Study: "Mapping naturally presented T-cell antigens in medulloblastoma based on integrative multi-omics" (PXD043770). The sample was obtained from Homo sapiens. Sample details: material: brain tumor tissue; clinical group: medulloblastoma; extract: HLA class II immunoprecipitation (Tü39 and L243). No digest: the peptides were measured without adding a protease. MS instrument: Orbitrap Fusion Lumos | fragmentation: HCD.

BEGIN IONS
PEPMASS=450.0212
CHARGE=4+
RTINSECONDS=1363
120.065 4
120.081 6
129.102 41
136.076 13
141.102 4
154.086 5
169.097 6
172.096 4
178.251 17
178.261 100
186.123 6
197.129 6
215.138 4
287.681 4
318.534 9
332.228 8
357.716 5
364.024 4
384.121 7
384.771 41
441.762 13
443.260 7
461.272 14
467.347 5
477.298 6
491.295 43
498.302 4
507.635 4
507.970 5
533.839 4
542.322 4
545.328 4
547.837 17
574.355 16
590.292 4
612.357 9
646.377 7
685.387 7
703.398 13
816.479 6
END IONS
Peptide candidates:
1. RATKKEPAVLELEGKK: 90%
Chemical formula: C79H141N23O24; Theoretical neutral mass: 1796.0520 Da; Precursor error: +2.1 ppm; Matched intensity: 43%; Backbone bonds with an ion: 7 of 15; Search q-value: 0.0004; Measured neutral mass: 1796.056 Da; Stretches of unproven order: R1-E6, P7-A8, G14-K16
Matched peaks:
mz,ion
129.102,y1-H2O+
287.681,y5++
332.228,y3+
357.716,b6++
441.762,b8++
443.260,y4-H2O+
461.272,y4+
491.295,b9++
542.322,y10++
547.837,b10++
574.355,y5+
612.357,b11++
685.387,y6-H2O+
703.398,y6+
816.479,y7+